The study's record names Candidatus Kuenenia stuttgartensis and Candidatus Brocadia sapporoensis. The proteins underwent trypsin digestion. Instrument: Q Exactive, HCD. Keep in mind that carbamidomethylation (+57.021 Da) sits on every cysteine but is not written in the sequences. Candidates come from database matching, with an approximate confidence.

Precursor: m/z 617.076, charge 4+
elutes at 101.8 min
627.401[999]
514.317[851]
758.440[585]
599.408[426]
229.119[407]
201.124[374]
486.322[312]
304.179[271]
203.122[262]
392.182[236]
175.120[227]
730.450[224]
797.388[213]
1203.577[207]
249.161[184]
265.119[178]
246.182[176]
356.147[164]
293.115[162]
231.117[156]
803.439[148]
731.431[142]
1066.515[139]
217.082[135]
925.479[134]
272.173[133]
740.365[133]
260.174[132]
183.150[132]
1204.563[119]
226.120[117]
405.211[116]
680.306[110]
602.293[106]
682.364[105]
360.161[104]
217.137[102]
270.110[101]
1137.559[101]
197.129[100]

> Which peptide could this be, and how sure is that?
RFPLLMVEYIDYKDAMAYVK (99%)

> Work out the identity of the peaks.
627.401 b5; 514.317 b4; 758.440 b6; 599.408 a5; 229.119 int. VE; 201.124 int. VE-CO; 486.322 a4; 304.179 b2; 203.122 int. MV-CO; 392.182 int. VEY; 730.450 a6; 797.388 y7; 1203.577 y10; 265.119 int. EY-CO; 246.182 y2; 293.115 int. EY; 231.117 int. MV; 925.479 y8; 740.365 y12²⁺; 602.293 y10²⁺; 682.364 y6; 360.161 int. MVE

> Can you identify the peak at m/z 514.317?
m/z 514.317 is due to b4, that is, the first 4 residues (RFPL), charge 1+.

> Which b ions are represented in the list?
b2, b4, b5 and b6.

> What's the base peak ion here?
m/z 627.401 is assigned as b5, that is, the first 5 residues (RFPLL), charge 1+.